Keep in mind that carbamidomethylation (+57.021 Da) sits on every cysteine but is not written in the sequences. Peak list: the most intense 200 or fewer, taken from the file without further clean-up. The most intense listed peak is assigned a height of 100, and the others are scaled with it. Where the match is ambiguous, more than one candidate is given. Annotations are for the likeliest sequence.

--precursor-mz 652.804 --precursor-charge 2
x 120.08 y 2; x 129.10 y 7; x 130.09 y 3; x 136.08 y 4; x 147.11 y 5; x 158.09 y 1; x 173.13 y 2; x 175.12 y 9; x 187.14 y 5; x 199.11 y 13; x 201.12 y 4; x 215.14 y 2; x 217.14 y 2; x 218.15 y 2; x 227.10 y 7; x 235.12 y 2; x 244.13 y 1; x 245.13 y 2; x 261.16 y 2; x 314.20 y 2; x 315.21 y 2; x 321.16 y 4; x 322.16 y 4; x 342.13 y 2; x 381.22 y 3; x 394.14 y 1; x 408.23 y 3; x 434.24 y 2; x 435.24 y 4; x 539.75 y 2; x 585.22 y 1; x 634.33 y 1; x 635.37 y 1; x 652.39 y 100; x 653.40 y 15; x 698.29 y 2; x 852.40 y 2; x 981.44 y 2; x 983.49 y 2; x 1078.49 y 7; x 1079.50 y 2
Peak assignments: a2 199.11, b2 227.10, y1-H2O 129.10, y9 1078.49, y1 147.11, y2-NH3 201.12, imm Y 136.08, y3 381.22, y1-NH3 130.09, y9++ 539.75, y9 iso1 1079.50, internal PEDENL 698.29, y7 852.40, y2 218.15, y8 981.44, internal PED 342.13
Suggested sequence: PEPEDENLYAK 0.99
Elemental formula: C57H85N13O22
Intensity explained: 27%
Backbone bonds with an ion: 6 of 10
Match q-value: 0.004
Neutral mass: 1303.593 Da
Residues whose order the peaks leave open: P1-E2, D5-L8

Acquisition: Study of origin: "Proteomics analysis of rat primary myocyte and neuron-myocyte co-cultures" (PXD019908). The sample material stems from Rattus norvegicus. The sample: material: neonatal cardiomyocyte and sympathetic neuron co-culture cells; treatment: co-culture with sympathetic stellate neurons. The sample was digested using trypsin. MS instrument: Q Exactive.